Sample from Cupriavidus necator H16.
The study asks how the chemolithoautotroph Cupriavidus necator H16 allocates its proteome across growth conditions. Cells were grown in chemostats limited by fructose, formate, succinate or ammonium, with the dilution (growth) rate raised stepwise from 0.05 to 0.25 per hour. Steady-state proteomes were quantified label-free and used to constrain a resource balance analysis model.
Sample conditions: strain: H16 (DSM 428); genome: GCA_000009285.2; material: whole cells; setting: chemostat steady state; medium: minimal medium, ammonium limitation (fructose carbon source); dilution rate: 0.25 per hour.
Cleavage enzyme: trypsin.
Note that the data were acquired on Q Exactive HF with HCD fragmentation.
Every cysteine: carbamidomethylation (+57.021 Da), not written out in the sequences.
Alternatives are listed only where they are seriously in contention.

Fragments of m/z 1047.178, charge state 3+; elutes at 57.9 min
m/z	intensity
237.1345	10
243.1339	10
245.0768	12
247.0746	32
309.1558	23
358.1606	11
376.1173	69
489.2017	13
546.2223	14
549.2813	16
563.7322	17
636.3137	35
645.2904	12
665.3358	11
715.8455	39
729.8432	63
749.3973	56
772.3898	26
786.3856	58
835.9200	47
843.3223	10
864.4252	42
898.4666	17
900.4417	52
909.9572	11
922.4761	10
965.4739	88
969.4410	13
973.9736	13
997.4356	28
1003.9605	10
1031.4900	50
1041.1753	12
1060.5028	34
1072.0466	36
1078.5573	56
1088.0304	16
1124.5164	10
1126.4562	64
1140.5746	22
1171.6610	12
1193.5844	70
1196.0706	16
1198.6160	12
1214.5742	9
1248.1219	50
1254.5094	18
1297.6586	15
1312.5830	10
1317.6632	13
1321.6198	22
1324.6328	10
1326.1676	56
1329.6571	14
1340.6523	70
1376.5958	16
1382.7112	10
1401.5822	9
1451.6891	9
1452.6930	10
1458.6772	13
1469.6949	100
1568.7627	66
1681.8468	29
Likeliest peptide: MDELGVTNHPNLHLVEFDLTDLSTCIR
How sure: very high, 99%
Other possibilities: none in contention
PTMs: only the fixed ones
Formula: C135H215N37O45S2
Calculated mass: 3138.5114 Da
Share of listed intensity explained: 78%
Bond coverage: 19 of 26
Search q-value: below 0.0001
Protein: GDP-mannose 4,6-dehydratase (gmd, Q0K7P5)
Position in protein: 45-71
Stretches of unproven order: M1-D2, T7-N8, P10-L12, T24-R27
Interpreted peaks:
1469.6949,y12
965.4739,y8
1193.5844,y10
1340.6523,y11
376.1173,b3
1568.7627,y13
729.8432,b13++
786.3856,b14++
1078.5573,y9
1326.1676,y23++
749.3973,y6
900.4417,b16++
1031.4900,b18++
1248.1219,y21++
835.9200,b15++
864.4252,y7
1072.0466,y18++
636.3137,y5
247.0746,b2
1681.8468,y14
997.4356,b9
1321.6198,b12
1140.5746,y19++
1088.0304,b19++
1196.0706,b21++
549.2813,y4
1297.6586,y22++
546.2223,b5
973.9736,b17++
969.4410,a9
1317.6632,y23-NH3++
489.2017,b4
1458.6772,b13
645.2904,b6
1041.1753,p-H2O+++
245.0768,int. DE
358.1606,int. DEL
909.9572,y15++
1382.7112,y24++
1452.6930,y12-H2O iso1
243.1339,int. EL
1451.6891,y12-H2O